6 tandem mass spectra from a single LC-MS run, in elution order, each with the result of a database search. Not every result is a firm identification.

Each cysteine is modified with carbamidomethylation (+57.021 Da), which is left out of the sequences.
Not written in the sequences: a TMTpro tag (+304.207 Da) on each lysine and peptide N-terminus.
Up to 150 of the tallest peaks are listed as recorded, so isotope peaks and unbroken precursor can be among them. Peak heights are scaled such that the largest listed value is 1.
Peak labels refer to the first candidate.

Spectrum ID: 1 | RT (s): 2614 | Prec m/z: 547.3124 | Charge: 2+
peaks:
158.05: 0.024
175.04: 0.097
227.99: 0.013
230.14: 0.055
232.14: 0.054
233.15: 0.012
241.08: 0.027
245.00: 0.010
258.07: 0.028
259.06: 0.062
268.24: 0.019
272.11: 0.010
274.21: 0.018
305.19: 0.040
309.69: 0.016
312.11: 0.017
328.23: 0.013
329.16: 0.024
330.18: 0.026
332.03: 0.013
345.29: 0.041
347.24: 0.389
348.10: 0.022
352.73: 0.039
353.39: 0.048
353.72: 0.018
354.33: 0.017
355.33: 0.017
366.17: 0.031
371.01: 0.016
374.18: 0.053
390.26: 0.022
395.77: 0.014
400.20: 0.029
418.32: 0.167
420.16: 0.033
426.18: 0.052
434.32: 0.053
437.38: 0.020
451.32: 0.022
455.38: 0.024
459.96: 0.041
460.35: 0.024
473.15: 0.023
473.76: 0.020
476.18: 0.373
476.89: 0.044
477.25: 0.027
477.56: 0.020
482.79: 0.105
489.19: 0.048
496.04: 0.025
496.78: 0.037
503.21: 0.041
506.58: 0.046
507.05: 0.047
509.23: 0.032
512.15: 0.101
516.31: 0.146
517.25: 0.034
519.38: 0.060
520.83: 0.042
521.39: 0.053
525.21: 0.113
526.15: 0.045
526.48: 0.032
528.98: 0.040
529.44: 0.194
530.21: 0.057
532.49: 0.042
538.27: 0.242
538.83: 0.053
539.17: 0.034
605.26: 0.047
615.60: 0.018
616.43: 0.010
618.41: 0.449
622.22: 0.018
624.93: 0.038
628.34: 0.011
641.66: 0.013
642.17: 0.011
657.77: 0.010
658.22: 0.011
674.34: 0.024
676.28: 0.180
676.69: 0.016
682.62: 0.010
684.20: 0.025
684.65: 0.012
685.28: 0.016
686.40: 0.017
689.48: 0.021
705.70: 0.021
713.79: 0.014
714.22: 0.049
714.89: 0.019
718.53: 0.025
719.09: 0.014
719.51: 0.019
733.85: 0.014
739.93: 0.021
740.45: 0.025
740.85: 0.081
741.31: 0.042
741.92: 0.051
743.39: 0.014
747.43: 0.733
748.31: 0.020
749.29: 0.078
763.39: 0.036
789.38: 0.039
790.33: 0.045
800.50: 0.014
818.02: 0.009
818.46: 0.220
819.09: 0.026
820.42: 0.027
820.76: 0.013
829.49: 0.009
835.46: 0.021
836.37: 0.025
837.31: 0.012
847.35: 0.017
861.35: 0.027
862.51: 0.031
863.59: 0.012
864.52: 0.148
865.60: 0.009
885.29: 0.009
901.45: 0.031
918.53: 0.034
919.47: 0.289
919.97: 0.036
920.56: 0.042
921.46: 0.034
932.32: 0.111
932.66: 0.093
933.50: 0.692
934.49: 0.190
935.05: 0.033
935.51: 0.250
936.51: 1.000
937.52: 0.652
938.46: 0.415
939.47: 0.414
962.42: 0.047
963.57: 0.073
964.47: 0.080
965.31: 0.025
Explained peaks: 175.04 -> y1 +R | 347.24 -> y3 +AT | 476.18 -> y4 +E | 605.26 -> y5 +E | 676.28 -> y6 +A | 418.32 -> b1 +L | 618.41 -> b3 +AE | 747.43 -> b4 +E | 818.46 -> b5 +A | 919.47 -> b6 +T | 158.05 -> y1-NH3 | 329.16 -> y3-H2O | 901.45 -> b6-H2O | 390.26 -> a1 | 538.27 -> precursor-H2O++ | 748.31 -> b4 M+1
Top candidate: LAEEATR
Match probability: 0.90

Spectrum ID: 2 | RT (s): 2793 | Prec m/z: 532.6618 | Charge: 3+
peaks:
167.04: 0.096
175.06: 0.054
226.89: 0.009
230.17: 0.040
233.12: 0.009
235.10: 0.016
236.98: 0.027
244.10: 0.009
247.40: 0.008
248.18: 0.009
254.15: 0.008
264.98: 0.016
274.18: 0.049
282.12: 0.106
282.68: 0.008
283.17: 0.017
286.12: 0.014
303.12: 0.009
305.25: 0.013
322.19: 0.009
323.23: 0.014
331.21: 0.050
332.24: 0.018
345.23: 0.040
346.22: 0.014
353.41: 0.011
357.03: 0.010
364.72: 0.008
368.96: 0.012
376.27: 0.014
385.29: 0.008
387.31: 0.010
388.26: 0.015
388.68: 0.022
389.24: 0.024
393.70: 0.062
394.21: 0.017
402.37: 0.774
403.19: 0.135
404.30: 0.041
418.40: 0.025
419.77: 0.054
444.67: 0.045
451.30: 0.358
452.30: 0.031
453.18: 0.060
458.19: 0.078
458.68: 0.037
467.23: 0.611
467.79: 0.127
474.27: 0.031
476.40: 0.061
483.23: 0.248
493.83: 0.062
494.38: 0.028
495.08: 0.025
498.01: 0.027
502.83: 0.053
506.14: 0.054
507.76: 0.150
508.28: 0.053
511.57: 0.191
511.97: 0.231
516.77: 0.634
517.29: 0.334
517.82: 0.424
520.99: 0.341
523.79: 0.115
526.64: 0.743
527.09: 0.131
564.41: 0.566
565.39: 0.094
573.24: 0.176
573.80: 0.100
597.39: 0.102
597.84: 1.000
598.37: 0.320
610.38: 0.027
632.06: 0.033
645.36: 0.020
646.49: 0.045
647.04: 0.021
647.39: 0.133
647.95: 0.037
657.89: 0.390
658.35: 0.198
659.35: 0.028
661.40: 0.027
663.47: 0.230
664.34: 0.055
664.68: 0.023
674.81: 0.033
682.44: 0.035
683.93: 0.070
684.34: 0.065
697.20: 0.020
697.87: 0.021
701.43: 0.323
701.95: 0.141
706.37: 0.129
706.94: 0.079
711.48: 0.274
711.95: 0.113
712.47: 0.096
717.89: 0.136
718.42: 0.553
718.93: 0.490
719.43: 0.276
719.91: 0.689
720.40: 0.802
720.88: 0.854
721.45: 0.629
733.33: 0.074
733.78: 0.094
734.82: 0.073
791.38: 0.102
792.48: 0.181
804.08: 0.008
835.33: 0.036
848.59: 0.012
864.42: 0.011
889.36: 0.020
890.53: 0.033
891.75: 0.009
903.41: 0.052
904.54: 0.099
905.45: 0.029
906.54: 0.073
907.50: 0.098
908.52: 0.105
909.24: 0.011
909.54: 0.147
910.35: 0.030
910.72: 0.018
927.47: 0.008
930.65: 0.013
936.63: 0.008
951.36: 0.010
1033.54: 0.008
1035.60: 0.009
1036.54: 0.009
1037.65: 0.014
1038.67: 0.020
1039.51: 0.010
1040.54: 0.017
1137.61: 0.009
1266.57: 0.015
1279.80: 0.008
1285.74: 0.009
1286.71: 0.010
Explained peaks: -
Top candidate: unidentified

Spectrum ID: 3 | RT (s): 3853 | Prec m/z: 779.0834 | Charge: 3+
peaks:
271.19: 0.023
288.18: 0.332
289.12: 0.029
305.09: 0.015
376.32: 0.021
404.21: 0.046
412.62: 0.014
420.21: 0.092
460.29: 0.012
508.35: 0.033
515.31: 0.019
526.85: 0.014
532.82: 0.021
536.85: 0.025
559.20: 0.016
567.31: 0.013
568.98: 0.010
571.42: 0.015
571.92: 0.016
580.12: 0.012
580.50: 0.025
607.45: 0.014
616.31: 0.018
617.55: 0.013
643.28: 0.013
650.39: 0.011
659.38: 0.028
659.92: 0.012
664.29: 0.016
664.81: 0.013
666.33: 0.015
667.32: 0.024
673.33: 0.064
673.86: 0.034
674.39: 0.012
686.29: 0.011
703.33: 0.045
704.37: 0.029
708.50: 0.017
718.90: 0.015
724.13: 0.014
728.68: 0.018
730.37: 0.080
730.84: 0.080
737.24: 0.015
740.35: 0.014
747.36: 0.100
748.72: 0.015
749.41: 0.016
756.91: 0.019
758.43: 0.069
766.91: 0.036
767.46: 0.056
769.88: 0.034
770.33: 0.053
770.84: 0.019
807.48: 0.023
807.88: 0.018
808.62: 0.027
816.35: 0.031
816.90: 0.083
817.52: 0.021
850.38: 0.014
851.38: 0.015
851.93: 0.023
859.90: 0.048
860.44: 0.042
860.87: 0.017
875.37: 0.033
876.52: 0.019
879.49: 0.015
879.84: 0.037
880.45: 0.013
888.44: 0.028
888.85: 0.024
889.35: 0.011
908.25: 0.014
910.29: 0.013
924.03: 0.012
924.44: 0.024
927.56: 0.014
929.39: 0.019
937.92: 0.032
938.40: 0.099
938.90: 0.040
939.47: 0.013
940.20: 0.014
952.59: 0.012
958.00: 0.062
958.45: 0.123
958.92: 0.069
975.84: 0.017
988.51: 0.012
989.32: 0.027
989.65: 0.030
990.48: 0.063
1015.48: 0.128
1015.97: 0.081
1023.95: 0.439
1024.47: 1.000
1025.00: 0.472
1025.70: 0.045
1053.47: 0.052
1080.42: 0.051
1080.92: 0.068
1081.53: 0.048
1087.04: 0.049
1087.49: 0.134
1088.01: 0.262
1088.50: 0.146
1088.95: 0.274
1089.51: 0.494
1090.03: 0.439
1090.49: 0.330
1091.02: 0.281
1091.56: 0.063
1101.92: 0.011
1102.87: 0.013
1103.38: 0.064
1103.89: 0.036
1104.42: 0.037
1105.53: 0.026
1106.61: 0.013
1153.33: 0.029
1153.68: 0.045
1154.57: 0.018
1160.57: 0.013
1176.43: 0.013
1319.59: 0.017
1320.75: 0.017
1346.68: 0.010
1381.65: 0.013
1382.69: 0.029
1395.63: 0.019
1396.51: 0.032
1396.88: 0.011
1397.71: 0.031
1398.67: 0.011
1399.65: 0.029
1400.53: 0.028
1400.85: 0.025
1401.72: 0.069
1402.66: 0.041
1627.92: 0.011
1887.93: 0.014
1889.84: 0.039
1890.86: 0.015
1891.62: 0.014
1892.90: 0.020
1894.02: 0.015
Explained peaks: -
Top candidate: none found

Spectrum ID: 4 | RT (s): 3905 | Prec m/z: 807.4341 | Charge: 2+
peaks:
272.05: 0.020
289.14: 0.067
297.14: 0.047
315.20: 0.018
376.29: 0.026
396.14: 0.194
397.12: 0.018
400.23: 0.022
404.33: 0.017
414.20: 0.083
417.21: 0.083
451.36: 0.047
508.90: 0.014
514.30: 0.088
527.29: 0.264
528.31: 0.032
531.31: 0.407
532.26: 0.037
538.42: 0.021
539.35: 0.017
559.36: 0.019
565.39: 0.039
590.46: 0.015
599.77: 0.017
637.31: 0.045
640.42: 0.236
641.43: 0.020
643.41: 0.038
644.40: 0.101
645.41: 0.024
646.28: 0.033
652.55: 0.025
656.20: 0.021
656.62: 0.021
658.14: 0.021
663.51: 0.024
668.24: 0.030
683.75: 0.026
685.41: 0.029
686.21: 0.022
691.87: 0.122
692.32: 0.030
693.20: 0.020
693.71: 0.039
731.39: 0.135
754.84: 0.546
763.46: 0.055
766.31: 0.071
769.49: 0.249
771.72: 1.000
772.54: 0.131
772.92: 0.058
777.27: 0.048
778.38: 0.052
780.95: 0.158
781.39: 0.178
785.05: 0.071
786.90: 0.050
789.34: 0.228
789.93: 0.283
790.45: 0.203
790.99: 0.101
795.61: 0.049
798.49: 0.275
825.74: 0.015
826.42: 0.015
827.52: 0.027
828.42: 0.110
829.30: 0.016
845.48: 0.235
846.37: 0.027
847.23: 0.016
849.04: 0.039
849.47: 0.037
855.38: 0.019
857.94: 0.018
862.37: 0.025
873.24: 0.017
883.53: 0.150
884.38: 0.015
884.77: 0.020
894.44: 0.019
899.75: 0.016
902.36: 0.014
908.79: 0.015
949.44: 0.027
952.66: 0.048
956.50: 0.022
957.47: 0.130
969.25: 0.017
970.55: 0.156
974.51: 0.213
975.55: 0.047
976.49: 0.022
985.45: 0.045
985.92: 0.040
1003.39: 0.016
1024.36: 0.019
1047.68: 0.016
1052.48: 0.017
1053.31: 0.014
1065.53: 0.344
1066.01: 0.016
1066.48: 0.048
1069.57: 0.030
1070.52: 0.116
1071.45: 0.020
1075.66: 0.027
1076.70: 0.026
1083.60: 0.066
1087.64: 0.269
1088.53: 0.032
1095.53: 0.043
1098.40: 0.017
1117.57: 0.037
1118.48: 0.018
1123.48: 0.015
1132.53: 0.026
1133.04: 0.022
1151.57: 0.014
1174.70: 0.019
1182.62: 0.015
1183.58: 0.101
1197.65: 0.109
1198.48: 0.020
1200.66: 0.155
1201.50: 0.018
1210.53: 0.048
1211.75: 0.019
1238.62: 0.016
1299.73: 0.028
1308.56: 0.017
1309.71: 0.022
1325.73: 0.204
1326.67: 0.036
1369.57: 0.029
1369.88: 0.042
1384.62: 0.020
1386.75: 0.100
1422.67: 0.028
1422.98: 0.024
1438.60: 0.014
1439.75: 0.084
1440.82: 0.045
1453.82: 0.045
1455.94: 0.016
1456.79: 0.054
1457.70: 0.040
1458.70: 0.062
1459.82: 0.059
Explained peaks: -
Top candidate: no reliable match

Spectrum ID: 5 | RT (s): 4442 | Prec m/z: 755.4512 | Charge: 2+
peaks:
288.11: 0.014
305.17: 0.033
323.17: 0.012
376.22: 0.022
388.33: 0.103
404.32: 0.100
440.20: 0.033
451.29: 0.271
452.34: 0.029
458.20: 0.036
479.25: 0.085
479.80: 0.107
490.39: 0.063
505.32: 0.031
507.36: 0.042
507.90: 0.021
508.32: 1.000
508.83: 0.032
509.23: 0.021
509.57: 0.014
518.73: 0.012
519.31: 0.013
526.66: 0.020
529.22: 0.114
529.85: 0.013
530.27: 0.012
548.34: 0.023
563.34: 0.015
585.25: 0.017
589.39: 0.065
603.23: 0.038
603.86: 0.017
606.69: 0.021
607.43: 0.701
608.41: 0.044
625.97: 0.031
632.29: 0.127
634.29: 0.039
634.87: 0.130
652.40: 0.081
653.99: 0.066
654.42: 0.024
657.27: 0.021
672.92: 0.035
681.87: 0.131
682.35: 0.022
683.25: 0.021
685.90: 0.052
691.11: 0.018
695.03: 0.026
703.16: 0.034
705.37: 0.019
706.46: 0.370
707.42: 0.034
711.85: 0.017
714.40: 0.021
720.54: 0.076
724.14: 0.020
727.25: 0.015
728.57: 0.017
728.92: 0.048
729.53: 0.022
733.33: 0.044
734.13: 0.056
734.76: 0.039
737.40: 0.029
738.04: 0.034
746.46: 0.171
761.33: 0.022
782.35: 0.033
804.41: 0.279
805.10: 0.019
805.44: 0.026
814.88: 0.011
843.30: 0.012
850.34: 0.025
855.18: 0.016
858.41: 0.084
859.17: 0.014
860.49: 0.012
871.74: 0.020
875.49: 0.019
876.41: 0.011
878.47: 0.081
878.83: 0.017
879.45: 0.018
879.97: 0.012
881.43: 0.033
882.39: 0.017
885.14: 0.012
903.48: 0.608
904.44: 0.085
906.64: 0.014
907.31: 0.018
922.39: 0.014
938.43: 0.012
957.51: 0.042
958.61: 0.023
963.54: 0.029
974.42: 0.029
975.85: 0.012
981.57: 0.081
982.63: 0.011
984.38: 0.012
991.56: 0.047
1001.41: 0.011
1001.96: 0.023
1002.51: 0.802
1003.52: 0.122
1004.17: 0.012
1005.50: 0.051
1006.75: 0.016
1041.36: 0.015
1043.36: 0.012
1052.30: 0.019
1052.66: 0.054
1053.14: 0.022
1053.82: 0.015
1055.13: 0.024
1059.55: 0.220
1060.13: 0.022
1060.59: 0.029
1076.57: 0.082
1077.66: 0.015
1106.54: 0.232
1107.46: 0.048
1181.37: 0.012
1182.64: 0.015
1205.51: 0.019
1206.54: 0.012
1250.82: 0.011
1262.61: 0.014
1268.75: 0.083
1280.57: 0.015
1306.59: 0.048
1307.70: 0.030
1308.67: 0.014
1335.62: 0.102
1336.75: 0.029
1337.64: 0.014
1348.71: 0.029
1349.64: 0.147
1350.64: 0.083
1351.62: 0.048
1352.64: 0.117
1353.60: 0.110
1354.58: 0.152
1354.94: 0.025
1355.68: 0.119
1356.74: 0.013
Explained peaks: 451.29 -> y1 +K | 508.32 -> y2 +G | 607.43 -> y3 +V | 720.54 -> y4 +L | 376.22 -> b1 +A | 507.36 -> b2 +M | 903.48 -> b6 | 1002.51 -> b7 +V | 1059.55 -> b8 +G | 589.39 -> y3-H2O | 657.27 -> b4-H2O | 479.25 -> a2 | 746.46 -> precursor-H2O++ | 452.34 -> y1 M+1 | 608.41 -> y3 M+1 | 904.44 -> b6 M+1
Top candidate: AMPADLVGK
Match probability: 0.25
Next best: AMPADVLGK (0.10)
The order of two neighbouring residues is in doubt.

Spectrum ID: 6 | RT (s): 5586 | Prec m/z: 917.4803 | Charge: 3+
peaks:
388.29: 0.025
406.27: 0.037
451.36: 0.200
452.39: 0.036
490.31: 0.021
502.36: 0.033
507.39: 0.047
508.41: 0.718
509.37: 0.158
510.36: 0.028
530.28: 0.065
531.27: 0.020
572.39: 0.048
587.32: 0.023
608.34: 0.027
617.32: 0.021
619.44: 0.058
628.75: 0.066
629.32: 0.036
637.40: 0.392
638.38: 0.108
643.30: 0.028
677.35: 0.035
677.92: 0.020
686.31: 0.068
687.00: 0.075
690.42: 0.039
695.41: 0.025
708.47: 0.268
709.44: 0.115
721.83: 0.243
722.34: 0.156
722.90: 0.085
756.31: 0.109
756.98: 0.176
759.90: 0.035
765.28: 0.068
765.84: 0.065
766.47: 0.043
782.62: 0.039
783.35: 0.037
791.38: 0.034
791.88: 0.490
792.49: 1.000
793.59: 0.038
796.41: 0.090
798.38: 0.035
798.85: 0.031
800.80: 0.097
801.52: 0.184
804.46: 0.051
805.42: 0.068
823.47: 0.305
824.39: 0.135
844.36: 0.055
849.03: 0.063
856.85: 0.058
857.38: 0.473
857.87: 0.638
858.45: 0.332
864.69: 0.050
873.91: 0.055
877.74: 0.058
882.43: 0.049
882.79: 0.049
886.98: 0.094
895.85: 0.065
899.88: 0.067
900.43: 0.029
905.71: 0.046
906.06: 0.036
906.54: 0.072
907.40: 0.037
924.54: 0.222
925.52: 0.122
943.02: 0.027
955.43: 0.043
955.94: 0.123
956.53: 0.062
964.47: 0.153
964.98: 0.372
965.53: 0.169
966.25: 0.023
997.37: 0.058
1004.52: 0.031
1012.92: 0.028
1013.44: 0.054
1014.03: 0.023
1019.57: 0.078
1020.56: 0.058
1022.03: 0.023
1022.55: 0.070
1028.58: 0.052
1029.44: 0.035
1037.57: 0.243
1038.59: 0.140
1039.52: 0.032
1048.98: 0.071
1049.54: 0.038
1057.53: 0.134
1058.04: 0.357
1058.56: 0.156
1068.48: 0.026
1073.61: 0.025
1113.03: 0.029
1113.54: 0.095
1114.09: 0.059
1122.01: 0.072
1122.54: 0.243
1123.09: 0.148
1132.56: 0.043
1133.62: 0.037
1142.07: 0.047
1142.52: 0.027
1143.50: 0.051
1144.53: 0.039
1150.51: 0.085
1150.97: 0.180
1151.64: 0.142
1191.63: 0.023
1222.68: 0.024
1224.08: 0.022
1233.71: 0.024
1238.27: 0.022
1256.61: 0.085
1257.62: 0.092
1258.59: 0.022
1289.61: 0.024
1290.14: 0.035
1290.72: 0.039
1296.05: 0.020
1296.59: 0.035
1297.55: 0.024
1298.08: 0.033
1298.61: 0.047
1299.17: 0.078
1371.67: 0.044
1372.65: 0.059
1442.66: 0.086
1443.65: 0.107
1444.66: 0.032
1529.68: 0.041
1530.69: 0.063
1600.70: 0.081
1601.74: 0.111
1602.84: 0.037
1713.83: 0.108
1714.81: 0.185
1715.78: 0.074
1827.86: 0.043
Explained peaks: -
Top candidate: not identified

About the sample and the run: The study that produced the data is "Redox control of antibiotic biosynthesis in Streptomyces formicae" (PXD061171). Organism: Streptomyces formicae. Experimental condition: material: whole-cell biomass; medium: SFM agar; time: 5 days growth. Protease for the digest: trypsin. Acquisition details: instrument Orbitrap Eclipse, fragmentation CID. Expect fragment mass errors of up to 0.5 m/z.